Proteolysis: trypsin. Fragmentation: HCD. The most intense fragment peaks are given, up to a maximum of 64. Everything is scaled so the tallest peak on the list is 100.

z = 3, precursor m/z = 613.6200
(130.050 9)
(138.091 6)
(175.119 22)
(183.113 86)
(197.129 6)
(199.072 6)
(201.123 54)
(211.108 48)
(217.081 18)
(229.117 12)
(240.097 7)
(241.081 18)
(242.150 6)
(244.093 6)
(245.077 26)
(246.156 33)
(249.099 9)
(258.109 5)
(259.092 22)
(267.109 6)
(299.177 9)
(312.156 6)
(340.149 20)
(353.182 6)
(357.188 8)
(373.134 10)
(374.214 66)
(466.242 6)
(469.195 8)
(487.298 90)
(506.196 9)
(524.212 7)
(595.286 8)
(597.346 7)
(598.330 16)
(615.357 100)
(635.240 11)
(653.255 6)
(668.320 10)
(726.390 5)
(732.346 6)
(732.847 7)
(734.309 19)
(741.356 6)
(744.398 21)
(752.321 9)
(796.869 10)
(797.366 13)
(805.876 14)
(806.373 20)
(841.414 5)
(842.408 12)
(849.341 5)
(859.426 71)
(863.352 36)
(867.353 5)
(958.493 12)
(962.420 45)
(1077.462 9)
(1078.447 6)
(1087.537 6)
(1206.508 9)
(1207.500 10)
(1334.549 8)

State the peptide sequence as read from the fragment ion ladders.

Precursor: m/z 613.6200; charge: 3+; neutral mass: 1837.838 Da.

In the y series, reading runs from the C-terminus and begins at water plus a proton (19.018):
y1 175.119: +156.101 = R
y2 246.156: +71.037 = A
y3 374.214: +128.058 = Q
y4 487.298: +113.084 = L/I
y5 615.357: +128.059 = Q
y6 744.398: +129.041 = E
y7 859.426: +115.028 = possibly D
y8 958.493: +99.067 = V
y9 1087.537: +129.044 = E
Between the last y ion and the whole peptide (MH+): 751.31 = an unresolved gap

b series read N-terminus first; origin at a proton (1.007):
b2 229.117: +228.110 = a gap (could be D + L/I, or E + V, or M + P, in either order)
b? 752.321: +523.204 = an unresolved gap

Together the steps give {228.110}{523.204}EV{115.028}EQLQAR, with each open stretch written as its mass. Mass does not tell L from I, so L stands for either.

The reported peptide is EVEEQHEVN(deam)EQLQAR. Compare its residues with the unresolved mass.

The gap of 228.110 is EV, calculated 228.111.
The gap of 523.204 is EEQH, calculated 523.203.
The gap of 115.028 is N(deam), calculated 115.027.
Calculated mass 1837.844 Da; observed 1837.838 Da.

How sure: near certain, 99%
Identified fragments: 615.36 y5 | 487.30 y4 | 859.43 y7 | 374.21 y3 | 201.12 a2 | 211.11 b2-H2O | 962.42 b8-H2O | 863.35 b7-H2O | 246.16 y2 | 245.08 internal-N(deam)E | 259.09 internal-EE | 175.12 y1 | 744.40 y6 | 340.15 b3-H2O | 806.37 y13++ M+1 | 734.31 b6-H2O | 217.08 internal-N(deam)E-CO | 241.08 internal-EE-H2O | 598.33 y5-NH3 | 805.88 y13++ | 797.37 y13-H2O++ M+1 | 842.41 y7-NH3 | 229.12 b2 | 958.49 y8 | 373.13 internal-N(deam)EQ | 796.87 y13-H2O++ | 668.32 y11-NH3++ | 249.10 internal-HE-H2O | 752.32 b6 | 357.19 y3-NH3 | 1334.55 b11-H2O | 469.20 b4-H2O | 732.85 y12-H2O++ M+1 | 240.10 internal-EQ-H2O | 524.21 internal-EEQH | 1087.54 y9 | 242.15 internal-QL | 741.36 y12++ | 732.35 y12-H2O++ | 267.11 internal-HE | 726.39 y6-H2O | 841.41 y7-H2O | 258.11 internal-EQ